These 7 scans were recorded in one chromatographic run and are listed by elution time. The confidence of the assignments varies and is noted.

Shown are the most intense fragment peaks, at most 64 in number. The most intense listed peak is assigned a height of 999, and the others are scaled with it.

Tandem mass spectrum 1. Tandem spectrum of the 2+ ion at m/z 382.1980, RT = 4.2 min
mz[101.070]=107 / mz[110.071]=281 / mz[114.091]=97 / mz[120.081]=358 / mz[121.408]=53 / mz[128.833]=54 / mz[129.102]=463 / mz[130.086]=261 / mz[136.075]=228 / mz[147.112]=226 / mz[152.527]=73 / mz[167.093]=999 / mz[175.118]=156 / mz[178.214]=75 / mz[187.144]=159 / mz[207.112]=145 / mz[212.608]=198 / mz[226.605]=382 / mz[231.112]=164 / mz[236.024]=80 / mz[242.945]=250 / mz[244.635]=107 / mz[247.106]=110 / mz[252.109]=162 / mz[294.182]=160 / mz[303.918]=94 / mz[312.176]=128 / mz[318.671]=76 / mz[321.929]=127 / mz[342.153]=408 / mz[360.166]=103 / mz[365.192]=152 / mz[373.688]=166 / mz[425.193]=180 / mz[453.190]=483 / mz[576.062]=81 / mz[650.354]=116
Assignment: unassigned
Neutral mass: 762.381 Da

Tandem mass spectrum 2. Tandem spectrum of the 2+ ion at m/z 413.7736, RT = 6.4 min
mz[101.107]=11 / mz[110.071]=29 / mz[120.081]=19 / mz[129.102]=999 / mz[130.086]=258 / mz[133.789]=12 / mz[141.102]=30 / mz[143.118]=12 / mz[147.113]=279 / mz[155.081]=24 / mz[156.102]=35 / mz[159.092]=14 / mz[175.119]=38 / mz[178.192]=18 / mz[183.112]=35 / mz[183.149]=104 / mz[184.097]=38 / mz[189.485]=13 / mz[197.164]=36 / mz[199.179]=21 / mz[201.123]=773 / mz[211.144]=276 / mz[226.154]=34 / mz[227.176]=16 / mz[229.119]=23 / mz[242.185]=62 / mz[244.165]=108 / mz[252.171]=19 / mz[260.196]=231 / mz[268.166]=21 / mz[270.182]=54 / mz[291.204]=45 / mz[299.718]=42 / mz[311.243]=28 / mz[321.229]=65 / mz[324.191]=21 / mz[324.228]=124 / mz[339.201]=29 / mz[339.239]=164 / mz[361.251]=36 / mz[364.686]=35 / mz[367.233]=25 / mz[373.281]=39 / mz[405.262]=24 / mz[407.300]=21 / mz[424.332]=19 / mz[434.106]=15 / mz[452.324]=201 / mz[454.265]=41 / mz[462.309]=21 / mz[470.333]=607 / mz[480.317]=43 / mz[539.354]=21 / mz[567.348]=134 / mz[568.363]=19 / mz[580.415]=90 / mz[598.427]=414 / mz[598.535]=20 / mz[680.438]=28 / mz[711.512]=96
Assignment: DIKPIIK
Reliability: 0.70
Other contenders: DIKPLLK (confidence 0.20)
Mass alone cannot separate the I and L versions.
Neutral mass: 825.533 Da
Peak assignments, assuming the first:
  147.113 y1
  260.196 y2
  373.281 y3
  470.333 y4
  598.427 y5
  299.718 y5 2+
  711.512 y6
  229.119 b2
  454.265 b4
  567.348 b5
  680.438 b6
  129.102 y1-H2O
  130.086 y1-NH3
  242.185 y2-H2O
  452.324 y4-H2O
  291.204 y5-NH3 2+
  339.201 b3-H2O
  201.123 a2
  539.354 a5
  405.262 precursor-NH3 2+
  183.149 PI-CO internal
  199.179 II-CO internal
  211.144 PI internal
  226.154 KP internal
  227.176 II internal
  324.228 PII internal
  339.239 IKP internal
  101.107 Imm-K

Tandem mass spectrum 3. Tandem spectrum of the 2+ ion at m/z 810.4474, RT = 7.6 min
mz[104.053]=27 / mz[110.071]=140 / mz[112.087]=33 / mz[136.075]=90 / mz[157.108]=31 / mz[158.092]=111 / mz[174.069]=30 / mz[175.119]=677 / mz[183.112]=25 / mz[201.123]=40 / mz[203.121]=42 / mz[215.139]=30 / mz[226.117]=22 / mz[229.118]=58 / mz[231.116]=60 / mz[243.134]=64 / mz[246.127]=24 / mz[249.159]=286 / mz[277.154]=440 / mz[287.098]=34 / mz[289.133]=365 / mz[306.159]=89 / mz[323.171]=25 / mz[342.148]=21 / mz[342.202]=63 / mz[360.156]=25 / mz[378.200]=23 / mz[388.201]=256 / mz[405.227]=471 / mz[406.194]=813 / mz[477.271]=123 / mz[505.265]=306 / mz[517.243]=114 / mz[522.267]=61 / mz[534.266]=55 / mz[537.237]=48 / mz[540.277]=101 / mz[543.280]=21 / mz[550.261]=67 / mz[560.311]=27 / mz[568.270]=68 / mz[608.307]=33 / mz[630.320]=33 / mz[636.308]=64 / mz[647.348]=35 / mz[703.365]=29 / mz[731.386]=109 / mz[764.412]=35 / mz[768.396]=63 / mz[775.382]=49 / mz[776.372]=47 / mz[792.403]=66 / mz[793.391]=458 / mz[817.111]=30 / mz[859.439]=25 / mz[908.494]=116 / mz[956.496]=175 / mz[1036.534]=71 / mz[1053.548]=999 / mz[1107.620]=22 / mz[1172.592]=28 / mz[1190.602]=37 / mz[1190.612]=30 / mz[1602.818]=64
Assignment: not identified
Neutral mass: 1618.880 Da

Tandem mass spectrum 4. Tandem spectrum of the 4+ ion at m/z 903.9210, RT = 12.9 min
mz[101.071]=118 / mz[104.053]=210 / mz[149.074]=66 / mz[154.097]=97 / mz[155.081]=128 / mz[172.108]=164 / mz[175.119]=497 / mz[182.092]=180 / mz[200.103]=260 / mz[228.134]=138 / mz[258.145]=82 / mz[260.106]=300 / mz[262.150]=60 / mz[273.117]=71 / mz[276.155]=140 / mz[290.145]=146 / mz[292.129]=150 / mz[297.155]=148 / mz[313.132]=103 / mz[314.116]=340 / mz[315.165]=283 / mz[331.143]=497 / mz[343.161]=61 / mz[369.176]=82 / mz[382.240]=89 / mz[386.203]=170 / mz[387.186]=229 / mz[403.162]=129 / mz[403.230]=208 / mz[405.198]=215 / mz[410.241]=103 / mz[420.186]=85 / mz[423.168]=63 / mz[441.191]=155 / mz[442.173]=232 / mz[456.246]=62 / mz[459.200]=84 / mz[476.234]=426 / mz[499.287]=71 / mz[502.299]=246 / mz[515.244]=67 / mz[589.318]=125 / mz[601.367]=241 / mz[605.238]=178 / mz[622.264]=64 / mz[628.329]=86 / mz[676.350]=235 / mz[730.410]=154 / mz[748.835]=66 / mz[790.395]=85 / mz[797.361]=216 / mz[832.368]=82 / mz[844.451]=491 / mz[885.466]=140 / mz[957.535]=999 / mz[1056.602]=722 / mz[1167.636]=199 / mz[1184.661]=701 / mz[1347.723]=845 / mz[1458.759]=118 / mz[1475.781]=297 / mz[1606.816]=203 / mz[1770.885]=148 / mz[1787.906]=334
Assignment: no peptide assigned
Neutral mass: 3611.655 Da

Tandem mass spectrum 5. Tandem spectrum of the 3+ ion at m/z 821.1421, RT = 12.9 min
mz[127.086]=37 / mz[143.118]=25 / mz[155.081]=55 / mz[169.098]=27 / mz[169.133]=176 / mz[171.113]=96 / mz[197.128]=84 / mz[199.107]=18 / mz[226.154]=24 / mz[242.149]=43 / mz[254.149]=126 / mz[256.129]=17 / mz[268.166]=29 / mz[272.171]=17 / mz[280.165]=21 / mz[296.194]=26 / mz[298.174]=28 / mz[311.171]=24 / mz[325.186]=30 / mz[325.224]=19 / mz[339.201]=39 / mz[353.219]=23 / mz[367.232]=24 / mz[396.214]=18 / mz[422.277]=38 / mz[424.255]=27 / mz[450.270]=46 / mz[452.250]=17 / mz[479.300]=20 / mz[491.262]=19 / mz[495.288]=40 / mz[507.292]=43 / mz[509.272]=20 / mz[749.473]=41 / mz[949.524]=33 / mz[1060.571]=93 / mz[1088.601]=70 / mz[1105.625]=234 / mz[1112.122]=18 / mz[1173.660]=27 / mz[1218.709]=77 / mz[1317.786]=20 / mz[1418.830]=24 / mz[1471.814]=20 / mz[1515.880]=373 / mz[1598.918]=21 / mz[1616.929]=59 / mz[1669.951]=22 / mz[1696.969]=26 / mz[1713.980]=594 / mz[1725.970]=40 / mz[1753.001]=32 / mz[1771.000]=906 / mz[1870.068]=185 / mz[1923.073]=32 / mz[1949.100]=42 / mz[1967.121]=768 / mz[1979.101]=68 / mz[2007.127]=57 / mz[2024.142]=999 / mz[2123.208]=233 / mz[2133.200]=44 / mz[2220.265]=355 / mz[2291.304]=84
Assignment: none found
Neutral mass: 2460.404 Da

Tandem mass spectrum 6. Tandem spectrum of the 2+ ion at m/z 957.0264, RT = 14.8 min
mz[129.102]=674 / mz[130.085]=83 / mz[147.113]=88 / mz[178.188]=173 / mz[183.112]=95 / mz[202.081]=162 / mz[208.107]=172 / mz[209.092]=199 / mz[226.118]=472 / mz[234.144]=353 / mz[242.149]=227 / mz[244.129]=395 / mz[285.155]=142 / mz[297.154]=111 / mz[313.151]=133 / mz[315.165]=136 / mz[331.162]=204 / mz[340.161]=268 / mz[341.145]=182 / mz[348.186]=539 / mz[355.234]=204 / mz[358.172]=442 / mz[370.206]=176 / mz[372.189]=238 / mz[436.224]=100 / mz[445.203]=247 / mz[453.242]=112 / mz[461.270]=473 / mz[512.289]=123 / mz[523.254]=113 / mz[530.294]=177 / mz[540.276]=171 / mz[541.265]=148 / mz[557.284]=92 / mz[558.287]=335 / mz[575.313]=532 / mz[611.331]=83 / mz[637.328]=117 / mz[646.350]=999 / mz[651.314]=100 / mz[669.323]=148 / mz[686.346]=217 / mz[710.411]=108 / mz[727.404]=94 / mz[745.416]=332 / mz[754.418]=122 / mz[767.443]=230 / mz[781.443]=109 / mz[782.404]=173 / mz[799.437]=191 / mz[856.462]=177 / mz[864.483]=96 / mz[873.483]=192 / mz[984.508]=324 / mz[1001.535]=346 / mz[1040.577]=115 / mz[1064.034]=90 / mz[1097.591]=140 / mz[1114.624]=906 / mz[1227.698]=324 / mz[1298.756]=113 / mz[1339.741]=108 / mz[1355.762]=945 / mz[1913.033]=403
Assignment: DKNSLGAILQQVANLNSK
Reliability: 0.99
Neutral mass: 1912.038 Da
Residues whose order the peaks leave open: D1-K2, G6-A7
Peak assignments:
  147.113 y1
  234.144 y2
  348.186 y3
  461.270 y4
  575.313 y5
  646.350 y6
  745.416 y7
  873.483 y8
  1001.535 y9
  1114.624 y10
  1227.698 y11
  1355.762 y13
  244.129 b2
  358.172 b3
  445.203 b4
  558.287 b5
  686.346 b7
  799.437 b8
  1040.577 b10
  129.102 y1-H2O
  130.085 y1-NH3
  331.162 y3-NH3
  727.404 y7-H2O
  984.508 y9-NH3
  1097.591 y10-NH3
  226.118 b2-H2O
  340.161 b3-H2O
  341.145 b3-NH3
  540.276 b5-H2O
  541.265 b5-NH3
  669.323 b7-NH3
  782.404 b8-NH3
  530.294 a5
  1913.033 precursor
  202.081 NS internal
  242.149 LQ internal
  285.155 VAN internal
  297.154 NSL-H2O internal
  315.165 NSL internal
  355.234 ILQ internal
  370.206 LQQ internal
  372.189 NSLG internal

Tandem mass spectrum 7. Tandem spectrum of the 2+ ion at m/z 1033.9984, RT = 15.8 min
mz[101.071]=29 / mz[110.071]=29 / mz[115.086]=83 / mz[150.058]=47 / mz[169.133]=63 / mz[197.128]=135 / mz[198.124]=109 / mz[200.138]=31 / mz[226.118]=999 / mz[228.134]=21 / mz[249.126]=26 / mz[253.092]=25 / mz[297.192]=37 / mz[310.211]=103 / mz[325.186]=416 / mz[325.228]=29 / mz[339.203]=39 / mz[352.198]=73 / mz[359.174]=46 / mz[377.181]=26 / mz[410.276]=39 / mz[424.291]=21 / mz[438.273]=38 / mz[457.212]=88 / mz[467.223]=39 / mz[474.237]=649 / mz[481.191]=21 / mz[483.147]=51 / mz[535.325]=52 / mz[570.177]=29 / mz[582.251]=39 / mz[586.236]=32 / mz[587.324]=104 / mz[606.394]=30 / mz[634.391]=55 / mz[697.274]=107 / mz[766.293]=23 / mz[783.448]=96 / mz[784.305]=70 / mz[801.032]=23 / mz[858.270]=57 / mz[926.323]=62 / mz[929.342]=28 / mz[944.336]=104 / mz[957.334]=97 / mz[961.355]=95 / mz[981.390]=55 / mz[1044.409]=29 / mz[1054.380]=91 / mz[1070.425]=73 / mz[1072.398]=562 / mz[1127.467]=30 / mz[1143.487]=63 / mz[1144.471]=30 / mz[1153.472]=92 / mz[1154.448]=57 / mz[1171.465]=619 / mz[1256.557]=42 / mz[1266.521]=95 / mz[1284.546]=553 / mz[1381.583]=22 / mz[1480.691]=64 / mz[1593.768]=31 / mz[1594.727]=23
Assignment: unassigned
Neutral mass: 2065.982 Da

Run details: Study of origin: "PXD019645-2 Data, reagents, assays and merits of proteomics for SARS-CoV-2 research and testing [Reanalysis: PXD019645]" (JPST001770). Digestion enzyme: trypsin. Instrument = Orbitrap Fusion Lumos.